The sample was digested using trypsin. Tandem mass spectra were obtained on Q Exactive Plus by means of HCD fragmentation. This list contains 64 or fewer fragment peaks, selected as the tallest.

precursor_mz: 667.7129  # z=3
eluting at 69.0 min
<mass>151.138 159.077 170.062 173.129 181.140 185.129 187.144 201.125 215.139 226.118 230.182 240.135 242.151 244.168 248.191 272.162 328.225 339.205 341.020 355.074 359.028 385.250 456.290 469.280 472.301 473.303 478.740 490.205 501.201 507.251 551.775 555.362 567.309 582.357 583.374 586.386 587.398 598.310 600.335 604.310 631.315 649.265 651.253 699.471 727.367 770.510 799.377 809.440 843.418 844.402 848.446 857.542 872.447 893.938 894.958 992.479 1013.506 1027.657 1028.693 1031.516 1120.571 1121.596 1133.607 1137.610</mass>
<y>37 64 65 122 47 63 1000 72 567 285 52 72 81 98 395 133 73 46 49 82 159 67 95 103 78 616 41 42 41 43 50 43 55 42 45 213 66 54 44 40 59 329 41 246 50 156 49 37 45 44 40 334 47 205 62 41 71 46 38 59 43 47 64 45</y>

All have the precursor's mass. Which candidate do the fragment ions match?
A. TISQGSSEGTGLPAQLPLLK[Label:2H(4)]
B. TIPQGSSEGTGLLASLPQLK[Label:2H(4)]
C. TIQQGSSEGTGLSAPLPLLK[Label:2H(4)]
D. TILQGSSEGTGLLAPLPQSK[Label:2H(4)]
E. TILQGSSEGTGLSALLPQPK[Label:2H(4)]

E
The b and y ions that match come to 2 for A, 2 for B, 2 for C, 8 for D and 10 for E.

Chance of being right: 0.99
Fragment assignments: y(1) at 151.138 | int(GT) at 159.077 | int(LS-CO) at 173.129 | int(AL) at 185.129 | a(2) at 187.144 | int(LS) at 201.125 | b(2) at 215.139 | int(PQ) at 226.118 | y(2)-H2O at 230.182 | int(LQ) at 242.151 | y(2) at 248.191 | int(TGL) at 272.162 | b(3) at 328.225 | int(LPQ) at 339.205 | y(4) at 473.303 | y(5) at 586.386 | b(6) at 600.335 | y(6) at 699.471 | y(7) at 770.510 | b(8)-NH3 at 799.377 | y(8) at 857.542